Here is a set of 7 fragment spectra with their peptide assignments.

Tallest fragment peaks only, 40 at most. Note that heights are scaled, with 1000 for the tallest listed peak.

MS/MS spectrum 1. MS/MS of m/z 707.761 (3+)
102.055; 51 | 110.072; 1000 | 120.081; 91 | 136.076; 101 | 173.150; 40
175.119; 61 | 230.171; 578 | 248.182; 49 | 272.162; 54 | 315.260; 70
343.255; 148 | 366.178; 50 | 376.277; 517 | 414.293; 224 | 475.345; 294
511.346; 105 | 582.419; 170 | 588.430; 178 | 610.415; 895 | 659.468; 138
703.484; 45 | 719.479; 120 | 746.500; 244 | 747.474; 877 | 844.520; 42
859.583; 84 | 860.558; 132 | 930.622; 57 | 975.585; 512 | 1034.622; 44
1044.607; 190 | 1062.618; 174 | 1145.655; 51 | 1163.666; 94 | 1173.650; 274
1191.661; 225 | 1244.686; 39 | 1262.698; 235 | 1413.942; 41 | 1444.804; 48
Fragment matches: 102.055 -> imm E; 110.072 -> imm H; 230.171 -> whole tag; 272.162 -> int AIS; 315.260 -> a1; 343.255 -> b1; 366.178 -> int HID; 376.277 -> y1; 414.293 -> b2; 475.345 -> y2; 511.346 -> b3; 582.419 -> a4; 588.430 -> y3; 610.415 -> b4; 659.468 -> y4; 719.479 -> a5; 746.500 -> y5; 747.474 -> b5; 859.583 -> y6; 860.558 -> b6; 930.622 -> y7; 975.585 -> b7; 1034.622 -> a8; 1044.607 -> b8-H2O; 1062.618 -> b8; 1163.666 -> a9; 1173.650 -> b9-H2O; 1191.661 -> b9; 1244.686 -> b10-H2O; 1262.698 -> b10; 1444.804 -> b12-H2O
Peptide: (+229.16)-IAPVHIDSEAISALVK(+229.16) 0.99
Mods: a TMT 6/10/11-plex tag on the N-terminus and a TMT 6/10/11-plex tag on K16
Cleavages seen: 15 of 15

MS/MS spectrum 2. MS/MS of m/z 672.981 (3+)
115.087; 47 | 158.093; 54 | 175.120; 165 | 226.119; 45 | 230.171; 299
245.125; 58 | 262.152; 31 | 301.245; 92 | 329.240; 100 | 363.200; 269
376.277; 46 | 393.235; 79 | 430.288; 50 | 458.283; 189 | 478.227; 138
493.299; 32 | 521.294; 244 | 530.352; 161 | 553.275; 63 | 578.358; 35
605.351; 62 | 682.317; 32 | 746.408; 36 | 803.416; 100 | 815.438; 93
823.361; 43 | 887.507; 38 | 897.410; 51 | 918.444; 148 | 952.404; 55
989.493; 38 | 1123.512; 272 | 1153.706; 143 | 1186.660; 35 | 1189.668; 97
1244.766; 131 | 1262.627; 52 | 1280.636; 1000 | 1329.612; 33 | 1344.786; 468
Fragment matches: 158.093 -> y1-NH3; 175.120 -> y1; 230.171 -> whole tag; 393.235 -> b1; 493.299 -> a2; 521.294 -> b2; 553.275 -> y5; 682.317 -> y6; 746.408 -> b4; 897.410 -> y8; 989.493 -> b6
Peptide: (+229.16)-YQPQQDMSQEGYGTR 0.99
Mods: a TMT 6/10/11-plex tag on the N-terminus
Cleavages seen: 8 of 14

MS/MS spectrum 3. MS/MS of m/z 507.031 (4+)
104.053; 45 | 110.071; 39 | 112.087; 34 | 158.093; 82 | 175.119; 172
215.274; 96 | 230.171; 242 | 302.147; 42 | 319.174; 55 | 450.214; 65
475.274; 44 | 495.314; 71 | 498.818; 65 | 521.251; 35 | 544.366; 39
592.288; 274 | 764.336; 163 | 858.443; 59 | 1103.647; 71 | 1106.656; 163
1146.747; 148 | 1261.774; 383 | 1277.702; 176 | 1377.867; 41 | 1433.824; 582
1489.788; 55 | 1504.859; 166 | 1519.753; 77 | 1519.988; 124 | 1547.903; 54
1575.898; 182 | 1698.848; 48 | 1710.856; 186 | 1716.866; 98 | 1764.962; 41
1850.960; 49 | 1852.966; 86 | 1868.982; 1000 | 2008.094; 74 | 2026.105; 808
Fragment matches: 104.053 -> imm M; 112.087 -> imm R-NH3; 158.093 -> y1-NH3; 175.119 -> y1; 230.171 -> whole tag; 302.147 -> y3-NH3; 319.174 -> y3; 450.214 -> y4; 521.251 -> y5; 592.288 -> y6; 764.336 -> y8; 1146.747 -> b4; 1261.774 -> b5; 1433.824 -> b7; 1504.859 -> b8; 1547.903 -> a9; 1575.898 -> b9
Peptide: (+229.16)-SK(+229.16)K(+229.16)DDGDAAMGSR 0.99
Mods: a TMT 6/10/11-plex tag on the N-terminus, a TMT 6/10/11-plex tag on K2 and a TMT 6/10/11-plex tag on K3
Cleavages seen: 7 of 12

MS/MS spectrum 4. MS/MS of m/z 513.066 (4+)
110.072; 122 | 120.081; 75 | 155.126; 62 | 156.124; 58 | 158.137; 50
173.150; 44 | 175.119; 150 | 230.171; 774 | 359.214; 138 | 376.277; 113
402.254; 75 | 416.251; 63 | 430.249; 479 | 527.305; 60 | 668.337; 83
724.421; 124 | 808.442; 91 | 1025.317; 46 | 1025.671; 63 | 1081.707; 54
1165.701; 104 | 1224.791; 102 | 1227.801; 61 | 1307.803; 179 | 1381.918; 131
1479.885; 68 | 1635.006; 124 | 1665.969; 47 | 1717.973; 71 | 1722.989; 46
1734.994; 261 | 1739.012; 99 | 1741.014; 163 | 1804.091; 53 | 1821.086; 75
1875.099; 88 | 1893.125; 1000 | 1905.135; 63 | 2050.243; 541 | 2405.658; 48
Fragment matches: 110.072 -> imm H; 230.171 -> whole tag; 376.277 -> y1; 416.251 -> b1; 668.337 -> b3; 1381.918 -> y5; 1479.885 -> y6-NH3
Peptide: (+229.16)-WHDK(+229.16)QYK(+229.16)K(+229.16) 0.90
Mods: a TMT 6/10/11-plex tag on the N-terminus, a TMT 6/10/11-plex tag on K4, a TMT 6/10/11-plex tag on K7 and a TMT 6/10/11-plex tag on K8
Cleavages seen: 3 of 7

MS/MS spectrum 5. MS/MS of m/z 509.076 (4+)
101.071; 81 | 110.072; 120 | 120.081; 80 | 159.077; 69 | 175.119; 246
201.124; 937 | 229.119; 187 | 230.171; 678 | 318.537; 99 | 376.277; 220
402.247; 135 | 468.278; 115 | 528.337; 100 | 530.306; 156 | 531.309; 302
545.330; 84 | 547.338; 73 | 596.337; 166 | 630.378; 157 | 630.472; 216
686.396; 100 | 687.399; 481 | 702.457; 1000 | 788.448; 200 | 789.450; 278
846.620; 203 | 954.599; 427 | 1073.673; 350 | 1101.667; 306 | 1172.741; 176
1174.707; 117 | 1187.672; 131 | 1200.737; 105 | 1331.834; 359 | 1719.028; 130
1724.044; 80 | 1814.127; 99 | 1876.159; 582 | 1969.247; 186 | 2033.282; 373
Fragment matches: 230.171 -> whole tag; 376.277 -> y1; 702.457 -> b2; 846.620 -> y3; 1187.672 -> b7; 1331.834 -> y8; 2033.282 -> p
Peptide: (+229.16)-K(+229.16)DPSSVDIK(+229.16)K(+229.16) 0.90
Mods: a TMT 6/10/11-plex tag on the N-terminus, a TMT 6/10/11-plex tag on K1, a TMT 6/10/11-plex tag on K9 and a TMT 6/10/11-plex tag on K10
Cleavages seen: 3 of 9

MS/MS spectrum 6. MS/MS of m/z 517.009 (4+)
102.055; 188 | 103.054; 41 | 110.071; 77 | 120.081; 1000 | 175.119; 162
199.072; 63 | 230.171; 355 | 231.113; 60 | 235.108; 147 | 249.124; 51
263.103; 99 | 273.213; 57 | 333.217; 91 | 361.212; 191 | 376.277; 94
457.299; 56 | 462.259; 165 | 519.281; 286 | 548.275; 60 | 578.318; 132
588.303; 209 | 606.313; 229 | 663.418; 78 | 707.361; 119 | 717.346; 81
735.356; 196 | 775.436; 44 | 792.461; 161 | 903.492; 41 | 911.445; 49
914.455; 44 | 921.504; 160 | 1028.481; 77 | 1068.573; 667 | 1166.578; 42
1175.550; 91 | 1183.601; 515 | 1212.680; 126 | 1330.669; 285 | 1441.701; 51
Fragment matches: 102.055 -> imm E; 120.081 -> imm F; 175.119 -> y1; 230.171 -> whole tag; 235.108 -> int FD-CO; 263.103 -> int FD; 333.217 -> a1; 361.212 -> b1; 462.259 -> b2; 519.281 -> b3; 578.318 -> a4; 588.303 -> b4-H2O; 606.313 -> b4; 663.418 -> y3; 707.361 -> a5; 717.346 -> b5-H2O; 735.356 -> b5; 775.436 -> y4-NH3; 792.461 -> y4; 903.492 -> y5-H2O; 921.504 -> y5; 1068.573 -> y6; 1166.578 -> y7-NH3; 1183.601 -> y7; 1330.669 -> y8; 1441.701 -> y9-H2O
Peptide: (+229.16)-MTGSEFDFEEMK(+229.16)R 0.99
Mods: a TMT 6/10/11-plex tag on the N-terminus and a TMT 6/10/11-plex tag on K12
Cleavages seen: 11 of 12

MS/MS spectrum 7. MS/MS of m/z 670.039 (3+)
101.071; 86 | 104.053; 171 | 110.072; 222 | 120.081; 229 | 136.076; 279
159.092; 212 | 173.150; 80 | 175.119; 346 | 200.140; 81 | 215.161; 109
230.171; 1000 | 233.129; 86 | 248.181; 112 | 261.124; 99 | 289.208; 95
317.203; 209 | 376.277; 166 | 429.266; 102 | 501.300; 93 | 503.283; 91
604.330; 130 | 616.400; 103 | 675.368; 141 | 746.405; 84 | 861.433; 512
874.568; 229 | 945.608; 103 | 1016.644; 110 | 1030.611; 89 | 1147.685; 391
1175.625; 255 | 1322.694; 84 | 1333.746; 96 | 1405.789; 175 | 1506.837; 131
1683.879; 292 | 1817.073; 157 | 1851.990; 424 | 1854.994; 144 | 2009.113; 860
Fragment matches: 101.071 -> imm Q; 104.053 -> imm M; 159.092 -> imm W; 175.119 -> y1; 230.171 -> whole tag; 289.208 -> a1; 317.203 -> b1; 503.283 -> b2; 604.330 -> b3; 616.400 -> y3-NH3; 675.368 -> b4; 746.405 -> b5; 861.433 -> b6; 874.568 -> y5; 945.608 -> y6; 1016.644 -> y7; 1147.685 -> y8; 1333.746 -> y10
Peptide: (+229.16)-SWTAADMAAQITK(+229.16)R 0.99
Mods: a TMT 6/10/11-plex tag on the N-terminus and a TMT 6/10/11-plex tag on K13
Cleavages seen: 10 of 13

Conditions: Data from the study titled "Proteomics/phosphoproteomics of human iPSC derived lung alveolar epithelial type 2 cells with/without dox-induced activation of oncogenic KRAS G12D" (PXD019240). Taxonomy: Homo sapiens. Proteins were digested with trypsin. Acquisition was done on Q Exactive HF-X. Charge deconvolution was applied to those fragments whose charge was readable.